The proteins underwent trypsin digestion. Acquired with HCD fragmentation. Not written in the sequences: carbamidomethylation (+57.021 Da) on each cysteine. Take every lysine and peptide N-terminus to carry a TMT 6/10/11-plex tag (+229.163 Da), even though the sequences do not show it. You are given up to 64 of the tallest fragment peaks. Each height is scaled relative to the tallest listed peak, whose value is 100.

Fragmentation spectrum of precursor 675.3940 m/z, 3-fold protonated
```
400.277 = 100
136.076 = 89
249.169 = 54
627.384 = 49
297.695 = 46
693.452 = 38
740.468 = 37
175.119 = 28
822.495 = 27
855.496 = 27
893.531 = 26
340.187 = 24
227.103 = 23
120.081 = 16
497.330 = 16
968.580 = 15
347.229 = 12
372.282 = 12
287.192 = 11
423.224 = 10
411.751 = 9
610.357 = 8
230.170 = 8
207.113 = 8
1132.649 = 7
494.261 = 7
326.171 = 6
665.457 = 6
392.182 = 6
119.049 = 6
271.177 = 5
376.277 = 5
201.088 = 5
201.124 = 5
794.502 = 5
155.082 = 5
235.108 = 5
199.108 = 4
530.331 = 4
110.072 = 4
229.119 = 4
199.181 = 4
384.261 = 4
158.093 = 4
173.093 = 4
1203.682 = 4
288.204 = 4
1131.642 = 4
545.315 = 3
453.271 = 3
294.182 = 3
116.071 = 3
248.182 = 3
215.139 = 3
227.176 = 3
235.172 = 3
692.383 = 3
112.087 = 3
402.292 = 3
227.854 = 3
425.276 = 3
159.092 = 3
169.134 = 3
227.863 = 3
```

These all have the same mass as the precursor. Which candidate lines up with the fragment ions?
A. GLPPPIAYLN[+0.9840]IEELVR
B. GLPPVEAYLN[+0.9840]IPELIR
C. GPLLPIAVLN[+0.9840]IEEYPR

Candidate B, GLPPVEAYLN[+0.9840]IPELIR. Matched fragment ions of the b and y series: 4 for A, 14 for B and 3 for C.

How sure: confident, 99%
Ion assignments:
112.087 imm R-NH3
136.076 imm Y
158.093 y1-NH3
173.093 internal-EA-CO
175.119 y1
199.108 internal-PE-CO
199.181 internal-LI-CO
201.088 internal-EA
201.124 internal-VE-CO
207.113 internal-AY-CO
227.103 internal-PE
227.176 internal-LI
229.119 internal-VE
230.170 cleaved tag
235.108 internal-AY
271.177 y2-NH3
287.192 b1
288.204 y2
294.182 internal-PPV
326.171 internal-PVE
340.187 internal-IPE
372.282 a2
384.261 y3-NH3
392.182 internal-YLN[+0.9840]
400.277 b2
423.224 internal-PPVE
453.271 internal-IPEL
494.261 internal-PPVEA
497.330 b3
530.331 y4
610.357 y5-NH3
627.384 y5
665.457 a5
693.452 b5
740.468 y6
794.502 a6
822.495 b6
855.496 y7
893.531 b7
968.580 y8
1131.642 y9